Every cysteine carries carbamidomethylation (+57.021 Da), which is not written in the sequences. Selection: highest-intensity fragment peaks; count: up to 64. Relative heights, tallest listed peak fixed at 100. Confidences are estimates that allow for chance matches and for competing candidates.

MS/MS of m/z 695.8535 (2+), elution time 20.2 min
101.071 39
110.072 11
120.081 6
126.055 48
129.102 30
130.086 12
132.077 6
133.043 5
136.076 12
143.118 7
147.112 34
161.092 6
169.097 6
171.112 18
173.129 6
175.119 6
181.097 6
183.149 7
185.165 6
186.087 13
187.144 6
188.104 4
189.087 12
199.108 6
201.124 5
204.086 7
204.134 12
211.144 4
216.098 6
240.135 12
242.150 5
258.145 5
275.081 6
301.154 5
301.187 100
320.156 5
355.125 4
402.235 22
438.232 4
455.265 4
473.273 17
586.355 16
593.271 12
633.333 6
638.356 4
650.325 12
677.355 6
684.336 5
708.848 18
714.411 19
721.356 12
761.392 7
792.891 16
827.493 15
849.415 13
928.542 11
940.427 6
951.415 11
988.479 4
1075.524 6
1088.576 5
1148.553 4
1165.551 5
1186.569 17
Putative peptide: TSNCTIQIATPGK (very strong, 99%)
PTMs: only the fixed ones
Theoretical neutral mass: 1389.6922 Da
Precursor mass error: +0.2 ppm
Intensity explained: 47%
Source protein: WD repeat-containing protein 43 (WDR43, Q15061)
Position in protein: 312-324
Stretches of unproven order: T1-S2
Annotation: 101.071 -> imm Q, 129.102 -> y1-H2O, 130.086 -> y1-NH3, 133.043 -> imm C(cam), 147.112 -> y1, 161.092 -> a2, 189.087 -> b2, 204.134 -> y2, 301.187 -> y3, 402.235 -> y4, 455.265 -> y5-H2O, 473.273 -> y5, 586.355 -> y6, 714.411 -> y7, 827.493 -> y8, 928.542 -> y9, 1088.576 -> y10

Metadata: Sampled organism(s): Homo sapiens. Fragment ions were generated by HCD.